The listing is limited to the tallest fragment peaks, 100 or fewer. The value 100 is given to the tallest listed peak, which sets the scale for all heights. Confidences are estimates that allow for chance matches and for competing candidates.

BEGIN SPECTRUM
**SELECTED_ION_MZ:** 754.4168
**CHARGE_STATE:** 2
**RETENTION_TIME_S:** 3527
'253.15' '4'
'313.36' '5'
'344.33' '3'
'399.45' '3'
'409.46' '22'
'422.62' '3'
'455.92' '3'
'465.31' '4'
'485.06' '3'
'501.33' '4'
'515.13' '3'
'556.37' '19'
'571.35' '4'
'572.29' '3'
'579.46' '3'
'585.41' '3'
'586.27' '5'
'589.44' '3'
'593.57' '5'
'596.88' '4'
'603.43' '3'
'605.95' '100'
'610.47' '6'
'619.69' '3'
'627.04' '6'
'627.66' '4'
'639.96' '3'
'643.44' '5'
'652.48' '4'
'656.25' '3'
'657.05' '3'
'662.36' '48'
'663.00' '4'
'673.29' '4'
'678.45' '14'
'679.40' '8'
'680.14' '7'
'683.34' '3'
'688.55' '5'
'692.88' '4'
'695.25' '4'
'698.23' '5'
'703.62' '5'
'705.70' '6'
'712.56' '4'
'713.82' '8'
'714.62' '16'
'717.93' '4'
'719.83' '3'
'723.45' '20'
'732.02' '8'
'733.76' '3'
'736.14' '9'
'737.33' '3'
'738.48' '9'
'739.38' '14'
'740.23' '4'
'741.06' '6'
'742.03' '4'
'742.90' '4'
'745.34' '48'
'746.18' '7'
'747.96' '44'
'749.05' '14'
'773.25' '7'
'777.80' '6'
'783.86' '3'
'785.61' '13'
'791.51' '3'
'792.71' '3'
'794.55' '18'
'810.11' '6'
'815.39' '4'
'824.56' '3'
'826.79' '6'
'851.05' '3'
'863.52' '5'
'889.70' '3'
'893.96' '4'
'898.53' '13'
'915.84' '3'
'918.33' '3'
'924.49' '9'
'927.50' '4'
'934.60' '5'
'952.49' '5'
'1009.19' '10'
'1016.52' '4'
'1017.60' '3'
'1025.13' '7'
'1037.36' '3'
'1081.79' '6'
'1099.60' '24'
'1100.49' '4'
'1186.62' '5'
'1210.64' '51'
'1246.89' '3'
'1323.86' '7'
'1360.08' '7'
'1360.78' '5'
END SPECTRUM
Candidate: IALPSQLASAFSFR 99%
Precursor mass error: -0.3 ppm | Cleavages seen: 8 of 13 | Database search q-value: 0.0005 | Neutral mass: 1506.819 Da | Order not fixed by the main ion series: I1-A2, P4-Q6, S9-A10, F13-R14
Ion assignments: 409.46: y3, 556.37: y4, 714.62: y6, 785.61: y7, 898.53: y8, 1210.64: y11, 605.95: y11^2, 1323.86: y12, 662.36: y12^2, 723.45: b7, 794.55: b8, 952.49: b10, 1099.60: b11, 1186.62: b12, 863.52: b9-H2O, 934.60: b10-H2O, 745.34: prec-H2O^2, 1100.49: b11 iso1

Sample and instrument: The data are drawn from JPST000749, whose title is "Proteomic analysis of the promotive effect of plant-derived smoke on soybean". Peptides were generated by digestion with trypsin. MS used: LTQ Orbitrap. The fragment scans are low resolution (about ±0.5 m/z).